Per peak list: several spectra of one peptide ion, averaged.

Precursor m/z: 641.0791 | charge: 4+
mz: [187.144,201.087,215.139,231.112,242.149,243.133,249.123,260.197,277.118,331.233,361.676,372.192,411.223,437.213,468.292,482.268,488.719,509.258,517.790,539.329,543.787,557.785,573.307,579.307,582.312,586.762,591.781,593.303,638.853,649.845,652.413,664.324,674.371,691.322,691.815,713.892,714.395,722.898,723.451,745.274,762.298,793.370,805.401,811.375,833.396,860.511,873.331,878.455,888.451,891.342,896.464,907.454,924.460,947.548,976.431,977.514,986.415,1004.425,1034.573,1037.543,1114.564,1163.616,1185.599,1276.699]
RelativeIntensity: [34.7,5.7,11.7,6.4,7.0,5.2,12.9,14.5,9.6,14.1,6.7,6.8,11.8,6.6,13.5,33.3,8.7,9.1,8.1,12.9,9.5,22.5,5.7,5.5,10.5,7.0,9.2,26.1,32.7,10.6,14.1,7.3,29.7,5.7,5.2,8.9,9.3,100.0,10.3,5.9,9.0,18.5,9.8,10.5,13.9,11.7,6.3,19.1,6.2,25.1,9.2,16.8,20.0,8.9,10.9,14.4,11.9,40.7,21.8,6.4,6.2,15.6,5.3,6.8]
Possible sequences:
#1 TLC[+57.0215]LH[+79.9663]EGIIPALESSHALAHALK (confident, 98%)
PTMs: carbamidomethylation on C3 and phosphorylation on H5 | Monoisotopic mass: 2560.2873 Da | Bonds covered: 16 of 22 | Species: Escherichia coli | Stretches of unproven order: T1-L2, C3-G7, L22-K23
Peaks accounted for:
y14^2	722.898
b8	1004.425
a2	187.144
y14^3	482.268
y12^2	638.853
y13^2	674.371
b7	891.342
y10	1034.573
y11	1163.616
y2	260.197
y3	331.233
y6	652.413
y4	468.292
y5	539.329
b8-18	986.415
PALE internal	411.223
y8	860.511
b2	215.139
a8	976.431
y11^2	582.312
y7	723.451
y14-18^2+i	714.395
y9	947.548
y14-18^2	713.892
y10^2	517.790
y12	1276.699
b7-18	873.331
y11-18^2	573.307
LE internal	243.133

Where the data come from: Species sampled: Escherichia coli. Fragmented using HCD.